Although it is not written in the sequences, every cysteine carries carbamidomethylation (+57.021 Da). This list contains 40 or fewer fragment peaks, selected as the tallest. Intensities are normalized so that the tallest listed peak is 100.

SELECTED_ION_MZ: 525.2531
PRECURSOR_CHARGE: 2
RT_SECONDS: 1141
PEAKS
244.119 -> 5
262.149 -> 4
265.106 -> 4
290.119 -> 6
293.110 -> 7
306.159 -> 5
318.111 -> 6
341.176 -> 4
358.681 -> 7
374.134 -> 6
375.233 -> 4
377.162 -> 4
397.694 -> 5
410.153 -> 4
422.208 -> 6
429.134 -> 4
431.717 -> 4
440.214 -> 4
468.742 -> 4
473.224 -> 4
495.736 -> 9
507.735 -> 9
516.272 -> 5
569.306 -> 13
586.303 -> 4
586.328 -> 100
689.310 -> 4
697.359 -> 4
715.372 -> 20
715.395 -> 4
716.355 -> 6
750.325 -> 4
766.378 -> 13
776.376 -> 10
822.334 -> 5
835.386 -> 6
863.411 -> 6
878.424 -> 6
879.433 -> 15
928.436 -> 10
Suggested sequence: GNYEPNSLR (firm, 99%)
Intensity explained: 43%
Backbone bonds with an ion: 4 of 8
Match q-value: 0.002
Taxon: Caulobacter vibrioides
Observed mass: 1048.492 Da
Termini: one end was not made by the enzyme
Residues the ladder does not order: G1-N2, P5-N6, S7-R9
Peak annotations: y5 at 586.328, y6 at 715.372, y5-NH3 at 569.306, y7 at 878.424, b3-NH3 at 318.111, y6-H2O at 697.359, y3 at 375.233

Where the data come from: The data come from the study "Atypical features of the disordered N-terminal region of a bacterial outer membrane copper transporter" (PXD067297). This sample is of Caulobacter vibrioides NA1000 origin. Digest: trypsin. The instrument in this experiment was timsTOF Pro.